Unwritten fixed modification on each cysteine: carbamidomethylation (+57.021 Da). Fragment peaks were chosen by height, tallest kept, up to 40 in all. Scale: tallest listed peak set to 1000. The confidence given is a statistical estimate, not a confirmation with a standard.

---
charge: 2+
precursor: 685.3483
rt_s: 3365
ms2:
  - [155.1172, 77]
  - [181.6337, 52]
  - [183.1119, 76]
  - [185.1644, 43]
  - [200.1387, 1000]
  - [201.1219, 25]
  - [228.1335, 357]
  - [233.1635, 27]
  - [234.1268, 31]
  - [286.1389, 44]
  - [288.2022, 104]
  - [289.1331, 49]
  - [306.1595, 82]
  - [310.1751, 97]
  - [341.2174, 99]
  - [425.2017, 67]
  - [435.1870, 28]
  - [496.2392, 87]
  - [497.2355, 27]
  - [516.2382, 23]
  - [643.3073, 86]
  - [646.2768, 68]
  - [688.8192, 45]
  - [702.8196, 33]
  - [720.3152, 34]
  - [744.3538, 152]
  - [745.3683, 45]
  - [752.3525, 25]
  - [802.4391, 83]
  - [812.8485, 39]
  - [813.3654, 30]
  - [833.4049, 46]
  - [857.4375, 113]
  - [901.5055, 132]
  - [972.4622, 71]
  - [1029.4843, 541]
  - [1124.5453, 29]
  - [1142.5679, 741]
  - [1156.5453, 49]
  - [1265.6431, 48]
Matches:
#1 NILGDITFADYK, probability 0.90
Mods: none
Formula: C63H96N14O20
Theoretical neutral mass: 1368.6925 Da
Precursor error: -7.6 ppm
Explained intensity: 72%
Protein match: Sporulation protein RMD8 (RMD8, P43620)
Position in protein: 447-458
Order not shown by the fragments: N1-I2, Y11-K12
Peak annotations: a2 = 200.1387 | b2 = 228.1335 | internal-LGD = 286.1389 | y2 = 310.1751 | b3 = 341.2174 | y3 = 425.2017 | internal-TFAD = 435.1870 | y4 = 496.2392 | y5 = 643.3073 | y6 = 744.3538 | y7 = 857.4375 | y8 = 972.4622 | y9 = 1029.4843 | y10 = 1142.5679

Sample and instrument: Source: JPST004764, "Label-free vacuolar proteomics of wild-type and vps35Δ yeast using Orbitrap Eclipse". Taxon: Saccharomyces cerevisiae. Sample details: strain: BY4741; material: isolated vacuoles; genotype: vps35 deletion; time: stationary phase. Digestion was done with trypsin. The spectra come from Orbitrap Eclipse, and fragmentation was by HCD.